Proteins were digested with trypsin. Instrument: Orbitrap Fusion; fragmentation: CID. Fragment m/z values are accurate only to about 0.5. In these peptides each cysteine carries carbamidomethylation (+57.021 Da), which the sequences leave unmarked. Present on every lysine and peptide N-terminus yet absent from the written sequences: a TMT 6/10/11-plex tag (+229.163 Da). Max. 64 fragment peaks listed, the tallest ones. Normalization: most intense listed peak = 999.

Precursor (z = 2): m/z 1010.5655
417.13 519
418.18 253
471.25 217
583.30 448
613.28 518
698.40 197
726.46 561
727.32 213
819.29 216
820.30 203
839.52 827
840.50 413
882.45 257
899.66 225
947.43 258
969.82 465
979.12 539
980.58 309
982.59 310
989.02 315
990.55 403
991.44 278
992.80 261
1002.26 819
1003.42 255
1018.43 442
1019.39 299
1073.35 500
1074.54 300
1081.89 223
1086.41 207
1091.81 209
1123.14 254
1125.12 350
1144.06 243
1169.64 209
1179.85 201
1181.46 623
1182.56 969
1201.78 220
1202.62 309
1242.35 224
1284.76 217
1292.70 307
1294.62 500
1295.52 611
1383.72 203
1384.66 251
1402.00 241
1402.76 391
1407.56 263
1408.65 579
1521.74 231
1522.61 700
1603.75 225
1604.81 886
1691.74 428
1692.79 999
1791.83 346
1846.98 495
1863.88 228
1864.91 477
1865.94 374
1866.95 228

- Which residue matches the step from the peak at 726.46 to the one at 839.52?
  Delta = 113.06; match: leucine or isoleucine (L/I) (residue mass 113.08).

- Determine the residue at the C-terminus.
  Arginine, written R.

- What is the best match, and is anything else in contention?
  {"VGLNLLYAQTVSDIER": "near certain"}

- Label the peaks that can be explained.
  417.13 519 y3
418.18 253 unassigned
471.25 217 a3
583.30 448 unassigned
613.28 518 b4
698.40 197 a5
726.46 561 b5
727.32 213 b5 13C
819.29 216 y7
820.30 203 unassigned
839.52 827 b6
840.50 413 b6 13C
882.45 257 unassigned
899.66 225 unassigned
947.43 258 y8
969.82 465 unassigned
979.12 539 unassigned
980.58 309 unassigned
982.59 310 unassigned
989.02 315 unassigned
990.55 403 unassigned
991.44 278 unassigned
992.80 261 unassigned
1002.26 819 unassigned
1003.42 255 unassigned
1018.43 442 y9
1019.39 299 y9 13C
1073.35 500 unassigned
1074.54 300 unassigned
1081.89 223 unassigned
1086.41 207 unassigned
1091.81 209 unassigned
1123.14 254 unassigned
1125.12 350 unassigned
1144.06 243 unassigned
1169.64 209 unassigned
1179.85 201 unassigned
1181.46 623 y10
1182.56 969 unassigned
1201.78 220 b9
1202.62 309 unassigned
1242.35 224 unassigned
1284.76 217 b10-H2O
1292.70 307 unassigned
1294.62 500 y11
1295.52 611 unassigned
1383.72 203 b11-H2O
1384.66 251 b11-NH3
1402.00 241 unassigned
1402.76 391 unassigned
1407.56 263 y12
1408.65 579 unassigned
1521.74 231 y13
1522.61 700 unassigned
1603.75 225 b13
1604.81 886 unassigned
1691.74 428 y15
1692.79 999 unassigned
1791.83 346 unassigned
1846.98 495 unassigned
1863.88 228 unassigned
1864.91 477 unassigned
1865.94 374 unassigned
1866.95 228 unassigned

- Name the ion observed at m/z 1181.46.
  m/z 1181.46 is y10: the last 10 residues (YAQTVSDIER), charge 1+.